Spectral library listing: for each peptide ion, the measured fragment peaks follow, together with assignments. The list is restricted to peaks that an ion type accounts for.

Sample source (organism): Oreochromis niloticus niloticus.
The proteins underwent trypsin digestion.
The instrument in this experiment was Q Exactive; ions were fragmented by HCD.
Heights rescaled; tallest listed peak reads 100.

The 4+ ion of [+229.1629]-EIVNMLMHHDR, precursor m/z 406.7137
102.056:2 (imm E),104.053:28 (imm M),110.072:56 (imm H),112.087:4 (imm R-NH3),158.093:5 (y1-NH3),175.119:50 (y1),
214.107:4 (y3^2),217.138:13 (internal ML-CO),218.096:17 (internal NM-CO),230.171:28 (intact tag),241.112:2 (internal MH-CO),245.132:4 (internal ML),
246.091:17 (internal NM),253.094:6 (internal HD),269.107:7 (internal MH),275.125:6 (internal HH),282.636:31 (y4^2),290.146:12 (y2),
331.219:26 (a1),348.157:9 (y5^2),359.176:10 (internal NML),359.214:100 (b1),382.192:2 (internal LMH),390.150:2 (internal HHD),
404.698:9 (y6^2),410.178:8 (y3-NH3),427.206:35 (y3),444.303:25 (a2),454.287:1 (b2-H2O),470.219:7 (y7^2),
472.298:87 (b2),518.727:7 (y8-NH3^2),521.193:1 (internal MHHD),527.240:2 (y8^2),527.742:2 (y8^2 M+1),543.370:4 (a3),
547.239:2 (y4-NH3),564.266:25 (y4),571.366:11 (b3),685.408:6 (b4),695.305:22 (y5),808.390:12 (y6),
816.449:1 (b5)
Assignment confidence: confident, 99%

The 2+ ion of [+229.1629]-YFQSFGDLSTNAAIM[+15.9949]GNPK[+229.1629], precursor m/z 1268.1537
230.171:57 (intact tag),365.240:6 (a1),376.277:12 (y1),393.235:39 (b1),473.330:100 (y2),512.308:10 (a2),
540.304:25 (b2),644.397:9 (y4),668.364:27 (b3),727.430:11 (y5-CH4SO),755.394:11 (b4),840.516:10 (y6-CH4SO),
902.460:5 (b5),911.553:5 (y7-CH4SO),959.486:5 (b6),982.593:34 (y8-CH4SO),1074.513:43 (b7),1187.590:6 (b8)
Assignment confidence: confident, 99%

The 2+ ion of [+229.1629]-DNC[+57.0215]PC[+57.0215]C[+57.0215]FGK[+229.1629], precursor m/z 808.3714
133.043:4 (imm C(cam)),230.170:100 (intact tag),345.197:35 (b1),376.275:16 (y1),418.121:5 (internal C[+57.0215]PC[+57.0215]),431.245:5 (a2),
433.297:22 (y2),459.240:15 (b2),580.365:15 (y3),591.276:34 (a3),619.270:25 (b3),740.396:11 (y4),
799.371:5 (precursor-H2O^2),799.861:14 (precursor-NH3^2),848.360:3 (a5),876.355:4 (b5),900.426:5 (y5),997.478:28 (y6),
1008.385:6 (a6),1036.381:4 (b6),1155.453:4 (a7),1157.517:5 (y7),1183.447:5 (b7),1271.553:7 (y8)
Assignment confidence: confident, 99%

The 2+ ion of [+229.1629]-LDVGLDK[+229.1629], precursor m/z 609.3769
230.170:100 (intact tag),315.259:13 (a1),343.254:18 (b1),376.275:52 (y1),430.287:8 (a2),458.281:51 (b2),
491.302:10 (y2),529.356:4 (a3),557.349:8 (b3),600.371:3 (precursor-H2O^2),604.387:5 (y3),614.371:9 (b4),
661.408:16 (y4),699.458:3 (a5),727.454:5 (b5),760.476:17 (y5),842.482:19 (b6),875.503:11 (y6)
Assignment confidence: confident, 99%

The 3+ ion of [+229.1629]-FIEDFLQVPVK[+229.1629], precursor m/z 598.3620
101.071:23 (imm Q),102.055:3 (imm E),120.081:56 (imm F),169.134:17 (internal VP-CO),197.129:5 (internal VP),200.140:5 (internal QV-CO),
228.135:2 (internal QV),230.170:19 (intact tag),242.150:7 (internal LQ),245.077:2 (internal ED),286.702:23 (y3^2),349.244:2 (a1),
359.249:1 (y1-NH3),376.276:54 (y1),377.240:9 (b1),462.329:2 (a2),475.345:21 (y2),490.324:8 (b2),
554.389:1 (y3-H2O),572.398:100 (y3),619.367:7 (b3),671.467:9 (y4),734.394:72 (b4),782.500:1 (y5-NH3),
799.526:2 (y5),853.467:8 (a5),881.462:54 (b5),966.552:3 (a6),994.546:20 (b6),1094.612:2 (a7),
1122.604:11 (b7)
Assignment confidence: confident, 99%

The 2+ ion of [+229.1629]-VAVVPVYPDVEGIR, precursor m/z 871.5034
102.055:3 (imm E),112.087:6 (imm R-NH3),136.076:15 (imm Y),143.118:4 (internal AV-CO),158.092:11 (y1-NH3),169.133:4 (internal VP-CO),
171.113:3 (internal AV),175.119:42 (y1),185.092:3 (internal PD-CO),197.128:6 (internal VP),213.086:7 (internal PD),230.170:100 (intact tag),
288.203:2 (y2),301.243:24 (a1),312.155:4 (internal PDV),328.197:3 (y3-NH3),329.238:33 (b1),345.224:22 (y3),
360.191:4 (internal PVY),372.281:7 (a2),400.275:52 (b2),441.198:4 (internal PDVE),471.349:10 (a3),498.219:2 (internal PDVEG),
499.344:62 (b3),570.417:4 (a4),573.335:35 (y5),598.412:42 (b4),785.415:7 (y7),794.537:6 (b6),
948.474:3 (y8),957.592:4 (b7),1144.597:48 (y10),1243.667:10 (y11),1342.737:6 (y12),1343.732:6 (y12 M+1),
1413.772:17 (y13)
Assignment confidence: confident, 99%